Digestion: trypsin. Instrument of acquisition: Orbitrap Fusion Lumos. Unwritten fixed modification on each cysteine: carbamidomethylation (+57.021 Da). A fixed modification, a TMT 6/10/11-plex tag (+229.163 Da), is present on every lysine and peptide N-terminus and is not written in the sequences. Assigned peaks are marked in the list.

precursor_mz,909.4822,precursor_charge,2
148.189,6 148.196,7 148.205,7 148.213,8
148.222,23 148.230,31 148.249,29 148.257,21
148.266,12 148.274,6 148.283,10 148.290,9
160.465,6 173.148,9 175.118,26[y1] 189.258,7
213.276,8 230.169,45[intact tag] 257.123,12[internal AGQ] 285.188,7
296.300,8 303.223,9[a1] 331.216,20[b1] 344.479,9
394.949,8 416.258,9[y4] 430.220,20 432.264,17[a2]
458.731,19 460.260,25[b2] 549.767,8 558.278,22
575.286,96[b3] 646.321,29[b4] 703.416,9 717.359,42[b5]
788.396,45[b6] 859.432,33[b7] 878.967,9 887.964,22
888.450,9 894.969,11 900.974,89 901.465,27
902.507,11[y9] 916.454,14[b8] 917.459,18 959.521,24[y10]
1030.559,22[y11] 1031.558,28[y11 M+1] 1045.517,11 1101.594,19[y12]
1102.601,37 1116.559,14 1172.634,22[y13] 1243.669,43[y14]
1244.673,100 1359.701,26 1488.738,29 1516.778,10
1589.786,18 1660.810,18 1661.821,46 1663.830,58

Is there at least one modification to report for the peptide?
No modifications to list.

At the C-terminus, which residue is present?
Arginine [R].

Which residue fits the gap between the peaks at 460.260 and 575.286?
The difference is 115.026, which corresponds to aspartate (D), residue mass 115.027.

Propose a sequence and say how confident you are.
TEDAAAAGQASSLLAGR [confident]

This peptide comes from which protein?
Thrombospondin-like N-terminal domain-containing protein (COL18A1, A0ABI7ZPG2), residues 1448 to 1464.